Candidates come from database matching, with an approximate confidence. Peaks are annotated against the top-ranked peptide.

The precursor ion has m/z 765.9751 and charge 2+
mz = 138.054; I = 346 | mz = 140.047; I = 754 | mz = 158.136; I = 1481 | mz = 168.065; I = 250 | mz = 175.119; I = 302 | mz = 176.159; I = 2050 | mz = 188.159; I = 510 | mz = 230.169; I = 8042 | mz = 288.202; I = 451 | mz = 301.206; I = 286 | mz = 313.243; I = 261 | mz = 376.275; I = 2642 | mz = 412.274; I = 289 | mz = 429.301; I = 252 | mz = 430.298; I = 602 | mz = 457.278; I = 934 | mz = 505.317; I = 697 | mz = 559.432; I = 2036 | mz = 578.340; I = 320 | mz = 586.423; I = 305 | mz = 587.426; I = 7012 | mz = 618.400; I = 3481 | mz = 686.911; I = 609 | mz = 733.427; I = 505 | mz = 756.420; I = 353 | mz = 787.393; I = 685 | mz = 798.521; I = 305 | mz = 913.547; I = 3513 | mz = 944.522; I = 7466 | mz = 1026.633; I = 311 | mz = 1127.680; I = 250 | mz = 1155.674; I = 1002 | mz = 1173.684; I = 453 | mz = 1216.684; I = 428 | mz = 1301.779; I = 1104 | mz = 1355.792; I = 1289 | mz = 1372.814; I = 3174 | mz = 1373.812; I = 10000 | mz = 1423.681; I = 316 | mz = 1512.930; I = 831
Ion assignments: y1+ at 376.275, y2+ at 505.317, y3+ at 618.400, y4+ at 733.427, y6+ at 944.522, b1+ at 587.426, b3+ at 798.521, b4+ at 913.547, b4++ at 457.278, b5+ at 1026.633, b6+ at 1155.674, b6++ at 578.340, a1+ at 559.432, a6+ at 1127.680, cleaved tag at 230.169
Candidate: (+229.16)-K(+229.16)PNDLEK(+229.16)
Match confidence: 0.98
Mods: a TMT 6/10/11-plex tag on the N-terminus, a TMT 6/10/11-plex tag on K1 and a TMT 6/10/11-plex tag on K7
Calculated monoisotopic mass: 1529.9386 Da
Precursor mass error: -1.9 ppm
Intensity explained: 58%
Bonds covered: 5 of 6
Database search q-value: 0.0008

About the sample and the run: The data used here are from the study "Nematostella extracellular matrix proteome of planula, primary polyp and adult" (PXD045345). The biological source of the sample is Nematostella vectensis. Conditions of this sample: material: decellularized mesoglea (extracellular matrix). Enzyme used for proteolysis: trypsin. The data come from Q Exactive.